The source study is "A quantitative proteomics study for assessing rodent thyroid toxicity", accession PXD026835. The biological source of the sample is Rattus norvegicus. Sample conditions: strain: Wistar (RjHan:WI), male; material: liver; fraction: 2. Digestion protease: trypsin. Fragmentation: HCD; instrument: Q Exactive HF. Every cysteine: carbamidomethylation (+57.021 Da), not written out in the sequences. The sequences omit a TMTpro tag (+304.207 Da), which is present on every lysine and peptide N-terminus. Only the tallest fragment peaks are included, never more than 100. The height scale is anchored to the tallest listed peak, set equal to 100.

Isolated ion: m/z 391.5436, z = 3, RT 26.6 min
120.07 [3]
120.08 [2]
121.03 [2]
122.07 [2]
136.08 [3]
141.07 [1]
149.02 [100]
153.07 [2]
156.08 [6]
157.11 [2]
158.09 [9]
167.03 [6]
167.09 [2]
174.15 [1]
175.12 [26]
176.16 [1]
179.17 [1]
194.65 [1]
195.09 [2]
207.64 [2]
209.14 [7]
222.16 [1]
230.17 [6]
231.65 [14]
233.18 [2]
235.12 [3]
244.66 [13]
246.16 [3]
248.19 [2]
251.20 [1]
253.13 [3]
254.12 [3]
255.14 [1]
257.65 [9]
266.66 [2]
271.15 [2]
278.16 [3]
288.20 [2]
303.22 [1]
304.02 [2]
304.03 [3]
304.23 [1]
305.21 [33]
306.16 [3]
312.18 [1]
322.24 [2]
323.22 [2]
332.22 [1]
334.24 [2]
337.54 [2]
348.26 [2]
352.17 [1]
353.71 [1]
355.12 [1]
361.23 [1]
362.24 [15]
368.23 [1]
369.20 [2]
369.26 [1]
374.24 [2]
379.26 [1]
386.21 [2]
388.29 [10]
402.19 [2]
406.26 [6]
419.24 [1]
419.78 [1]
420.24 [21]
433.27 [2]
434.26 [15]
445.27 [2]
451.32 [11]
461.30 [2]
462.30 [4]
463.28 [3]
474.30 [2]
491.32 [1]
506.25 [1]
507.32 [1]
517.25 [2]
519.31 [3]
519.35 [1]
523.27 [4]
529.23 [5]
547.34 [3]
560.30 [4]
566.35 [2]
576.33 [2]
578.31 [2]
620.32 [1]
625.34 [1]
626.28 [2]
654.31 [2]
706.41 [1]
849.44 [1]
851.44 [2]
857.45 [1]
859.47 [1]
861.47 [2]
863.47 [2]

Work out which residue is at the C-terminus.
Arginine (R)

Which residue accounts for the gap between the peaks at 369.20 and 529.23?
A difference of 160.03 is observed; it matches cysteine (C) with carbamidomethylation, residue mass 160.03.

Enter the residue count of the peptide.
It has 7 residues.

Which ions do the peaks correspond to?
157.11	y1-H2O
158.09	y1-NH3
175.12	y1
305.21	cleaved tag
312.18	y2
352.17	y3-NH3
369.20	y3
406.26	a1
434.26	b1
519.35	a2
529.23	y4
547.34	b2
626.28	y5

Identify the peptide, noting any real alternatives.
{"ELPCGHR": 0.99}

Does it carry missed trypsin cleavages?
It has none.

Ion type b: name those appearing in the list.
b1 and b2.